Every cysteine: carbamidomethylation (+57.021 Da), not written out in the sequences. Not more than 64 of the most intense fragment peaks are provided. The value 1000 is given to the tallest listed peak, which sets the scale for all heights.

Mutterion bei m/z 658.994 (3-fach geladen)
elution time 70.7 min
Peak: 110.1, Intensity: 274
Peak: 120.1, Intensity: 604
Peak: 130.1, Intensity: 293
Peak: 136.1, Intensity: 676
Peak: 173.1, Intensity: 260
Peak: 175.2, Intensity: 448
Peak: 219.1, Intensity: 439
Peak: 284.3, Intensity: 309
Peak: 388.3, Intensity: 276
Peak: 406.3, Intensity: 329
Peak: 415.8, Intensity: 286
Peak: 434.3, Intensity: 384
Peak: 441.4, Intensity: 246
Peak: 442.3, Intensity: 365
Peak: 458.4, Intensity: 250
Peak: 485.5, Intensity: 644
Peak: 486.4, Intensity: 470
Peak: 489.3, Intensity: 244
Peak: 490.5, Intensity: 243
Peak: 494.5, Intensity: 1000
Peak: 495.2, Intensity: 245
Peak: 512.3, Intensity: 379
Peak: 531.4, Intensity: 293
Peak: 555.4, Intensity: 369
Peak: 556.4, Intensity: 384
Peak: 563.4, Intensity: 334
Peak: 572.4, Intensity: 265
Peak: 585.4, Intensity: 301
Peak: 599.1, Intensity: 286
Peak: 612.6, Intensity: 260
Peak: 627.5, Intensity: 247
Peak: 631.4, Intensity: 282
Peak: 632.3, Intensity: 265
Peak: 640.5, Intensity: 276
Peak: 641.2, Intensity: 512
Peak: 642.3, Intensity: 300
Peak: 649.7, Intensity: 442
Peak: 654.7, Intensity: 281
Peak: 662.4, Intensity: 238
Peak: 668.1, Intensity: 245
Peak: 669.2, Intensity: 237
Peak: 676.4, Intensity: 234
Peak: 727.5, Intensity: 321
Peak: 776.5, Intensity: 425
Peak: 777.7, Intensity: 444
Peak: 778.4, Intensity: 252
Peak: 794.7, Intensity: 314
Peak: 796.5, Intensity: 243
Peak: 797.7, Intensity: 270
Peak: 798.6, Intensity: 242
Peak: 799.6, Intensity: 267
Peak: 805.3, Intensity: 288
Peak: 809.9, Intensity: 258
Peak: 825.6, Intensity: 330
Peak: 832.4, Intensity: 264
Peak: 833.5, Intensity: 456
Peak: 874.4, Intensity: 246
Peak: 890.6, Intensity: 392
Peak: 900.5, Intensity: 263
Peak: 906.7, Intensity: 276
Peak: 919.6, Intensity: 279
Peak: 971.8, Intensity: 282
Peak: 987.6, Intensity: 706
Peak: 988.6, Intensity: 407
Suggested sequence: VFNVEDGLNPGGNVQYPR
Estimated confidence: 0.99
Monoisotopic mass: 1973.9595 Da; Matched intensity: 25%; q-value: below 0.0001; Organism: Toxoplasma gondii; Neutral mass: 1973.960 Da; Residues whose order the peaks leave open: V1-N9, Q15-P17
What each peak is: 175.2 [y1]; 563.4 [y4]; 662.4 [y5]; 776.5 [y6]; 833.5 [y7]; 890.6 [y8]; 987.6 [y9]; 494.5 [y9²⁺]; 676.4 [a6]; 120.1 [immonium F]; 136.1 [immonium Y]

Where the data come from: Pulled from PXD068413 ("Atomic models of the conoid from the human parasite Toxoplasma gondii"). Sample origin: Toxoplasma gondii. Proteins were cut into peptides with trypsin. The measurements were made on Orbitrap Eclipse. Expect fragment mass errors of up to 0.5 m/z.